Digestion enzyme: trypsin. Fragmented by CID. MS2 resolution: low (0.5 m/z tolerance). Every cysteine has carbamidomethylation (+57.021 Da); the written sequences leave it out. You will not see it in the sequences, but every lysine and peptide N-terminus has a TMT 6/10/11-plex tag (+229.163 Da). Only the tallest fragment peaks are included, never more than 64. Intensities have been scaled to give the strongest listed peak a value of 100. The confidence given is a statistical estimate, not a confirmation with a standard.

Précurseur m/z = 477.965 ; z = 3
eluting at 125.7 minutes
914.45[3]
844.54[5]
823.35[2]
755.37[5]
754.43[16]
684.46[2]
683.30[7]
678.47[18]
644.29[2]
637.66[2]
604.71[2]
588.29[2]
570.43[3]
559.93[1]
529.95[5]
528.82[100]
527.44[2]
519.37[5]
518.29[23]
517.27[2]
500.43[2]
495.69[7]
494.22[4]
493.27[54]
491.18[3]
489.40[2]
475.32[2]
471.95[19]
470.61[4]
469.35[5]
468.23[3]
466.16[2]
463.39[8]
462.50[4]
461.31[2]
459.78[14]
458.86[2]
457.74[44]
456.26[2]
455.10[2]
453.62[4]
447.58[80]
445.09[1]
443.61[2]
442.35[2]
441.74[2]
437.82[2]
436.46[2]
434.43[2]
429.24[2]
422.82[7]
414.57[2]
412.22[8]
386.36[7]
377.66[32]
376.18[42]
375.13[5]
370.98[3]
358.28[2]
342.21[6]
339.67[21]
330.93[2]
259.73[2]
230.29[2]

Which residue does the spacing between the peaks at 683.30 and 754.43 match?
A difference of 71.13 is observed; it matches alanine (A), residue mass 71.04.

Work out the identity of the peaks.
- b8(2+), 528.82
- y2, 447.58
- b7(2+), 493.27
- b6(2+), 457.74
- y1, 376.18
- b5(2+), 377.66
- y3, 518.29
- y4(2+), 339.67
- precursor-H2O(3+), 471.95
- y4, 678.47
- b5, 754.43
- b4, 683.30
- b4(2+), 342.21
- b5+i, 755.37
- y5(2+), 375.13
- y3+i, 519.37
- b6, 914.45
- b3, 570.43
- y2-H2O, 429.24
- y1-H2O, 358.28
- b4+i, 684.46

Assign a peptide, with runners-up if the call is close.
{"LLNIACAAK": "99%"}

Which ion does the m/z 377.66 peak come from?
Ion b5(2+) is the peak at m/z 377.66: the first 5 residues (LLNIA), charge 2+.

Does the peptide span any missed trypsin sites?
It has none.

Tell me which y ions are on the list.
y1, y2, y3, y4 and y5.

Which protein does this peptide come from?
Rap guanine nucleotide exchange factor 2 (RAPGEF2, Q9Y4G8, Homo sapiens), residues 372 to 380 (other genes whose proteins hold it: 3).